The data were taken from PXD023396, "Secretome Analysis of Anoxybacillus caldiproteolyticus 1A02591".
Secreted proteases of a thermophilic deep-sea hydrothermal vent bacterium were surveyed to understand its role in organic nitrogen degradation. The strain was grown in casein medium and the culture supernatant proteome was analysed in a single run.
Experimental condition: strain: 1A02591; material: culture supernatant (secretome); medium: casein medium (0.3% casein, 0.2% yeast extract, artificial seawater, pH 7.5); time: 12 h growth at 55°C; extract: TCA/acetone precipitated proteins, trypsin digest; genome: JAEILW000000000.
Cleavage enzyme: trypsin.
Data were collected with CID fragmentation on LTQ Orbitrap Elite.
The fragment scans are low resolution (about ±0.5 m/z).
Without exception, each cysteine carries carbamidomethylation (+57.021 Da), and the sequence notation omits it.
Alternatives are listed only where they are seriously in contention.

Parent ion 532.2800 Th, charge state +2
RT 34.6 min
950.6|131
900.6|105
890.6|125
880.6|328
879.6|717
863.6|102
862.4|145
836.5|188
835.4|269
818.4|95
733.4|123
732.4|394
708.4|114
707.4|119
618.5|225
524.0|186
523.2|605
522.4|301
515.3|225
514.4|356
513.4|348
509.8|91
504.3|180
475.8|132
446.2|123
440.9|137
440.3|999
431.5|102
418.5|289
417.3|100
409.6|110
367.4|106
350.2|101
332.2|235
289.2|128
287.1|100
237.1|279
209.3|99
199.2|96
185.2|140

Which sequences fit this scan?
LAFNNSQAAK, very high, 99%

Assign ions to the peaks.
185.2 (b2); 289.2 (y3); 332.2 (b3); 417.3 (y4); 440.3 (y8^2); 446.2 (b4); 475.8 (y9^2); 504.3 (y5); 523.2 (precursor-H2O^2); 618.5 (y6); 732.4 (y7); 733.4 (y7 13C); 862.4 (y8-NH3); 863.6 (y8-NH3 13C); 879.6 (y8); 880.6 (y8 13C); 950.6 (y9)

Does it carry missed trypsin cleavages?
None present.

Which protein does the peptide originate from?
Flagellin (HNR31_001396, A0A7W0BXJ9), residues 16 to 25.

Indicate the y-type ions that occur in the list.
y3, y4, y5, y6, y7, y8 and y9.